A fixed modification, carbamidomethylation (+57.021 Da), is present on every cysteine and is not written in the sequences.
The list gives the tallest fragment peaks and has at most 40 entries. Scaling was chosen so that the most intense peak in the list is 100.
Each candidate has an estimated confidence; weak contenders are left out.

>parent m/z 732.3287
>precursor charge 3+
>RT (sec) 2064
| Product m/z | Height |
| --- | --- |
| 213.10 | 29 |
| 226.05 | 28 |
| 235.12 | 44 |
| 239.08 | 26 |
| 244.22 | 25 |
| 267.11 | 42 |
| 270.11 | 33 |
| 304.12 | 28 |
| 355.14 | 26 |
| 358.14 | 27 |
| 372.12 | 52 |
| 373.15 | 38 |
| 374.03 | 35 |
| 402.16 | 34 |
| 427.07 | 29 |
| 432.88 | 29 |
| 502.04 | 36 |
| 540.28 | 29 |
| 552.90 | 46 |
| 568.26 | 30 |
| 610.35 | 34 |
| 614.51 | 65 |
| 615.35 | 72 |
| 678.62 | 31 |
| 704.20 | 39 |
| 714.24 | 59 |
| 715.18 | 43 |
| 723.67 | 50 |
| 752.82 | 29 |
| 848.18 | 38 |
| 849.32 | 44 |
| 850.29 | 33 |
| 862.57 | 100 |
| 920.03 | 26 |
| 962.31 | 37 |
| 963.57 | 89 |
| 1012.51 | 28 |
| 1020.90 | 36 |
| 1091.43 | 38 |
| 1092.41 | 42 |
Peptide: GPDSDGYFHDEHVGFGFRR
Estimated confidence: very likely
Modified residues: none; Monoisotopic mass: 2193.9617 Da; Error: +1.2 ppm; Explained intensity: 29%; From protein: Asparagine synthetase [glutamine-hydrolyzing] 1 (asnB, P54420); Order taken from the database: G1-P2, G6-Y7, F8-H9, E11-R19
Labelled peaks: {"552.90": "y9++", "610.35": "y10++", "752.82": "y12++", "502.04": "y12+++", "862.57": "y14++", "920.03": "y15++", "963.57": "y16++", "1020.90": "y17++", "270.11": "b3+", "1091.43": "b10+"}

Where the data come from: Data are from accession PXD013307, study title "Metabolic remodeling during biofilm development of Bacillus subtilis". Material from Bacillus subtilis subsp. subtilis NCIB 3610 = ATCC 6051 = DSM 10 was analysed. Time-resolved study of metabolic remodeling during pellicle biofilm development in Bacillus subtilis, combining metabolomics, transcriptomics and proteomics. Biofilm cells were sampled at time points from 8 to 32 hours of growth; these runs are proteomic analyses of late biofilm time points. The enzyme used for digestion was trypsin. Fragmented by HCD. Fragments were measured at unit resolution, so match them within 0.5 m/z.